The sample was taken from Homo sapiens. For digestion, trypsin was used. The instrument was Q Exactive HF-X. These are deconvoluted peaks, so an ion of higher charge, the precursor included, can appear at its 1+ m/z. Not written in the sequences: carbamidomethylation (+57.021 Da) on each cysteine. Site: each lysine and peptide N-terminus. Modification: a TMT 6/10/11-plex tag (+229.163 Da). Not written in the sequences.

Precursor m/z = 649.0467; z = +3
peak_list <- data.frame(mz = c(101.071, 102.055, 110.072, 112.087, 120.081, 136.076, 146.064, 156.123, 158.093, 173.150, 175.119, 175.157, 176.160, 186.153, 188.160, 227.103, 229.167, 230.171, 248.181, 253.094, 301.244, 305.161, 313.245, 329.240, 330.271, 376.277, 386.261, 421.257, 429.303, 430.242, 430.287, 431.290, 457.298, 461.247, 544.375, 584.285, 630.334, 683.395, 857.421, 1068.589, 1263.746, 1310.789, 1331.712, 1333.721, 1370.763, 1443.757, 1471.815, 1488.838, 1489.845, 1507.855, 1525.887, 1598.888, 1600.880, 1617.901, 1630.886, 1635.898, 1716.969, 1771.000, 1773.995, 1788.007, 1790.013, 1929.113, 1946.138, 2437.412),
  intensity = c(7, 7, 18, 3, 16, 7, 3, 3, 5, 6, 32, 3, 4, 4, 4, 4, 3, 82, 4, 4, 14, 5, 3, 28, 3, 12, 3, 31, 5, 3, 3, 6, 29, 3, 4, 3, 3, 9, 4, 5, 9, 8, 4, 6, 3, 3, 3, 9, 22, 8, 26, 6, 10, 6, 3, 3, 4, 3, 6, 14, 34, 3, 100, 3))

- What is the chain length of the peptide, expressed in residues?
  Length: 13 residues.

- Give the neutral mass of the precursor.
  The value is 1944.118 Da, the product of (m/z − 1.00728) and 3.

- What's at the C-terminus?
  It is arginine (R).

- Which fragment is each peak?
  175.119: y1 +R | 421.257: y3 +VF | 1488.838: y11 | 329.240: b1 +V | 457.298: b2 +Q | 683.395: b4 +PE | 1310.789: b8 | 158.093: y1-NH3 | 305.161: y2-NH3 | 1471.815: y11-NH3 | 1598.888: y12-H2O | 1507.855: b10-NH3 | 301.244: a1 | 429.303: a2 | 101.071: immonium Q | 102.055: immonium E | 112.087: immonium R-NH3 | 120.081: immonium F | 230.171: cleaved tag

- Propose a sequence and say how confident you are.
  VQPEAQAKVDVFR
P(correct): 99%

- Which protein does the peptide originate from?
  Proteasome activator complex subunit 1 (PSME1, Q06323), residues 6 to 18.

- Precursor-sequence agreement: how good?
  Using the theoretical m/z of 649.0472, one obtains an error of -0.8 ppm.

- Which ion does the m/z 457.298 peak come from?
  The annotation at m/z 457.298 is b2, which stands for the first 2 residues (VQ), charge 1+.

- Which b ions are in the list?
  b1, b2, b4 and b8.